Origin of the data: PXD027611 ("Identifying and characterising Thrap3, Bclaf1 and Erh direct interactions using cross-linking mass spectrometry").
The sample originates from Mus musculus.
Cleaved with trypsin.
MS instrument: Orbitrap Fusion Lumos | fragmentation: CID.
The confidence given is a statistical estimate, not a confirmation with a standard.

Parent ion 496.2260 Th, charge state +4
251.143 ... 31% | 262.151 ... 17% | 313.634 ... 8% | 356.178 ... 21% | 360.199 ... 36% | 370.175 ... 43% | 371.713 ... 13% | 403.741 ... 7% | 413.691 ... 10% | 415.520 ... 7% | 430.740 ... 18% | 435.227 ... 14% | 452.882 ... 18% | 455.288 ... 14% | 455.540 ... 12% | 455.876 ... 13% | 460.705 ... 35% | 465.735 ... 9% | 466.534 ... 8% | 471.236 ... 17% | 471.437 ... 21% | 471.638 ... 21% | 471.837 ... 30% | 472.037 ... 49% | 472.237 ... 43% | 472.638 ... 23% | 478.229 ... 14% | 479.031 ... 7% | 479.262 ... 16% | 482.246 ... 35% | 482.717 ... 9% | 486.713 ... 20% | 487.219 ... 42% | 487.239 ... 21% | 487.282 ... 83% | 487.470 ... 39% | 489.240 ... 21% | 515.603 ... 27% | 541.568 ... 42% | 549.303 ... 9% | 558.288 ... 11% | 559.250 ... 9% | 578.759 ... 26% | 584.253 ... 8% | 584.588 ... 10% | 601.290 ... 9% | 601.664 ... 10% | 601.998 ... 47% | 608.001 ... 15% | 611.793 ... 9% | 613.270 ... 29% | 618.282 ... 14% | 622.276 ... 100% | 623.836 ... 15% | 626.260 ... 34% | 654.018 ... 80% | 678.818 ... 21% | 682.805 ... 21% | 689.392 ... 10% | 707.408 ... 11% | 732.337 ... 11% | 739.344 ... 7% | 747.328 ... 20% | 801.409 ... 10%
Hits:
#1 VHMEELSSHWQEEQGR - 0.90
Theoretical neutral mass: 1980.8748 Da; Matched intensity: 34%; Bond coverage: 7 of 15; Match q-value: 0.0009; Protein match: U11/U12 small nuclear ribonucleoprotein 48 kDa protein (Snrnp48, Q9D361); Location: 247-262; Species: Mus musculus; Precursor neutral mass: 1980.875 Da
Peaks accounted for:
y10^2+: 622.276
b6^2+: 370.175
b13^3+: 541.568
y3: 360.199
b5: 626.260
y10-18^2+: 613.270
y9^2+: 578.759
y4: 489.240
y11^2+: 678.818
b11^2+: 682.805
b12^2+: 747.328
y11^3+: 452.882
y5: 618.282
b11^3+ M+1: 455.876
b11^3+: 455.540
b7^2+: 413.691
b14^3+ M+1: 584.588
b5^2+: 313.634
b14^3+: 584.253
b6: 739.344